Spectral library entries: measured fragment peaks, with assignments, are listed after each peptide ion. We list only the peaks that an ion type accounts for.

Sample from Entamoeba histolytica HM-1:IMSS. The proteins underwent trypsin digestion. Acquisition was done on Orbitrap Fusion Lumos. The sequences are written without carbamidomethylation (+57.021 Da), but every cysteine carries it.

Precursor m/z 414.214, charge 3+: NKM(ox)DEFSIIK
129.102,712 (y1-H2O)
130.086,433 (y1-NH3)
147.113,999 (y1)
187.144,58 (y3++)
226.119,117 (b2-NH3)
242.186,107 (y2-H2O)
243.146,100 (b2)
260.197,718 (y2)
317.629,71 (b5++)
330.181,143 (int. FSI-H2O)
348.192,54 (int. FSI)
373.282,169 (y3)
390.179,64 (b3)
392.112,83 (int. M(ox)DE)
441.210,57 (b4-CH4SO)
460.313,659 (y4)
505.209,160 (b4)
520.209,59 (int. KM(ox)DE)
570.252,67 (b5-CH4SO)
607.382,328 (y5)
634.248,168 (b5)
718.408,49 (y6-H2O)
Confidence in the match: 99%